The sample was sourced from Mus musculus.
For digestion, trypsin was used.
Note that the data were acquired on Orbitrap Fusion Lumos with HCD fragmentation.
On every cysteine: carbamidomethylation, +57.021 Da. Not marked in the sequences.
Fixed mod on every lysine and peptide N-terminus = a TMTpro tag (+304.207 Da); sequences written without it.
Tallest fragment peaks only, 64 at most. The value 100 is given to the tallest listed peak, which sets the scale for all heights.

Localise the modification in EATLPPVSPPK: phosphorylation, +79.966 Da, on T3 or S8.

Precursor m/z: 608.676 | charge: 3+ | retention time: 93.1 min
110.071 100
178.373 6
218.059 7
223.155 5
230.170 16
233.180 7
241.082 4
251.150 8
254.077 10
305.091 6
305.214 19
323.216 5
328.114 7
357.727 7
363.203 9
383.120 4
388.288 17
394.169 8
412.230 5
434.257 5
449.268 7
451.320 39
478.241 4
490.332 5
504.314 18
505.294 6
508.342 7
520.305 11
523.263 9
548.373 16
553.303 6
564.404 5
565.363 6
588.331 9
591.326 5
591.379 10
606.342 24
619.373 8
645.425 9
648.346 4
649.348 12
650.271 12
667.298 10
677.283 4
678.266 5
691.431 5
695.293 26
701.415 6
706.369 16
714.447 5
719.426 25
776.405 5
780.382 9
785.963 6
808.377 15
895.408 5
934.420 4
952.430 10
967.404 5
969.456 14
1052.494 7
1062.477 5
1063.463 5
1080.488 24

The observation of y7++ at 553.303, b3 at 606.342 and b4 at 719.426 is consistent with S8 and inconsistent with T3. The site is S8, that is, EATLPPVS[Phospho]PPK.

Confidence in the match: confident
Fragment ions:
y1: 451.320
y2: 548.373
y3: 645.425
y3++: 323.216
y7++: 553.303
b1: 434.257
b2: 505.294
b3: 606.342
b4: 719.426
y4-H3PO4: 714.447
y4-H3PO4++: 357.727
y7-H3PO4++: 504.314
b3-H2O: 588.331
b4-H2O: 701.415
a4: 691.431
cleaved tag: 305.214